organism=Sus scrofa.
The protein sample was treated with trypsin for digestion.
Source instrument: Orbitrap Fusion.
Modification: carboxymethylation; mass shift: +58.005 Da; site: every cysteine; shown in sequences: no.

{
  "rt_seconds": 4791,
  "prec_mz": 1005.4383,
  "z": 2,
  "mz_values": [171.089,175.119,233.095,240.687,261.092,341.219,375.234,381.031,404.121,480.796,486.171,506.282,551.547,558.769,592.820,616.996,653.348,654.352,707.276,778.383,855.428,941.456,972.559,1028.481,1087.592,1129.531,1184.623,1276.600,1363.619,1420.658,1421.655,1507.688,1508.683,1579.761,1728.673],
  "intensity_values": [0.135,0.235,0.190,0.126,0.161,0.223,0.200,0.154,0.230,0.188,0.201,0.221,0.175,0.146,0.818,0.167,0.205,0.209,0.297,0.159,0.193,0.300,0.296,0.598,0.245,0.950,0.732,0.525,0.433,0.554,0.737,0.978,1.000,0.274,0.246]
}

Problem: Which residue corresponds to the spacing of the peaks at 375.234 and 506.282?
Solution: That is a gap of 131.048, so it matches methionine (M) (residue mass 131.040).

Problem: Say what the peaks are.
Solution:
ion	m/z
y1+	175.119
y3+	375.234
y4+	506.282
y5+	653.348
y8+	941.456
y9+	1028.481
y10+	1129.531
y11+	1276.600
y12+	1363.619
y13+	1420.658
y14+	1507.688
b2+	261.092
b5-NH3+	486.171
a2+	233.095
internal-CNGA	404.121
y13+ iso1	1421.655
y14+ iso1	1508.683

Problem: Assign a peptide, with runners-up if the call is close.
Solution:
  VCNGASGSFTSSSNFMSIR, almost certain

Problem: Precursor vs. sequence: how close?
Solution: Error in ppm: +0.1 (calculated m/z 1005.4382).